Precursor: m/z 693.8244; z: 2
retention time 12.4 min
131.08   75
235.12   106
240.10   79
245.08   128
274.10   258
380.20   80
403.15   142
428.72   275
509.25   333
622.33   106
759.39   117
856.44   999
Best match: SADEQPHIGNYR
ID confidence: 99%
PTMs: none; Elemental formula: C58H87N19O21; Calculated monoisotopic mass: 1385.6324 Da; Explained intensity: 97%; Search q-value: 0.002; Neutral mass: 1385.634 Da; Termini: one end was not made by the enzyme
Annotation:
m/z 509.25: y_4
m/z 622.33: y_5
m/z 759.39: y_6
m/z 380.20: y_6++
m/z 856.44: y_7
m/z 428.72: y_7++
m/z 274.10: b_3
m/z 403.15: b_4
m/z 131.08: a_2
m/z 235.12: int(PH)
m/z 245.08: int(DE)

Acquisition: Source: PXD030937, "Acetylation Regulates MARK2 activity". Sample organism: Homo sapiens. The study tests whether the acetyltransferase CBP acetylates the tau kinase MARK2 and how this changes MARK2 phosphorylation. Catalytically inactive MARK2 (K82R) was expressed in 293A cells alone or together with wild-type CBP, immunopurified, gel-excised and mapped for acetylation and phosphorylation sites by LC-MS/MS. MARK2-KR immunoprecipitated from transfected 293A cells, SDS-PAGE, band excised, reduced, alkylated, in-gel trypsin digested, C18 desalted; Easy nLC 1200, PepMap C18 25 cm, 60 min gradient, Q Exactive HF DDA top15 HCD; Proteome Discoverer search with phospho and acetyl variable modifications. Sample conditions: strain: 293A; material: immunopurified MARK2 gel band from transfected cells; genotype: MARK2-K82R (kinase inactive) overexpression. The digest was prepared with trypsin. Fragmentation was carried out by HCD, with Q Exactive HF as the instrument.